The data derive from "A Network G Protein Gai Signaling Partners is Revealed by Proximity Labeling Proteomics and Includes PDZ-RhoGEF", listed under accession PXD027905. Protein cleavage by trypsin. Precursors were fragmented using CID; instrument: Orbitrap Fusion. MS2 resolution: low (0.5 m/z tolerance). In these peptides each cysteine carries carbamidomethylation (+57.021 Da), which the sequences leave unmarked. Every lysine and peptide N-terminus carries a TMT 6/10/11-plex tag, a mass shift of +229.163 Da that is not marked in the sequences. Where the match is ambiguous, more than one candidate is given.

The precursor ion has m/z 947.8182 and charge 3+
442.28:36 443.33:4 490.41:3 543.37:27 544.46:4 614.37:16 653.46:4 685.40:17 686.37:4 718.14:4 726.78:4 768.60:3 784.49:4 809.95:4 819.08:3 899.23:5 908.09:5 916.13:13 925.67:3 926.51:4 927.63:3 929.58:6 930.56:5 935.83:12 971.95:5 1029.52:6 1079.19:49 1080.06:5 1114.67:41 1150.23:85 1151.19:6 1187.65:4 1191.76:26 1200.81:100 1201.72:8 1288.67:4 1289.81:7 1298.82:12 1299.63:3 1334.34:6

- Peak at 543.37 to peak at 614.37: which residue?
  The gap equals 71.00 and corresponds to alanine (A), which has a residue mass of 71.04.

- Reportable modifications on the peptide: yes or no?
  Modifications to report: none.

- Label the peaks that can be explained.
  - y4, 442.28
- y5, 543.37
- y6, 614.37
- y7, 685.40
- y8, 784.49
- y11, 1187.65
- y12, 1288.67
- b8(2+), 490.41
- b16(2+), 908.09
- b17(2+), 971.95
- b18(2+), 1029.52
- b19(2+), 1079.19
- b20(2+), 1114.67
- b21(2+), 1150.23
- b22(2+), 1200.81
- b24(2+), 1298.82
- b25(2+), 1334.34
- b15-18(2+), 819.08
- b22-18(2+), 1191.76
- b24-18(2+), 1289.81
- y4+i, 443.33
- y5+i, 544.46

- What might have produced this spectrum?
  LHTAANAAATATETTCQDVAATPVAR, secure, 99%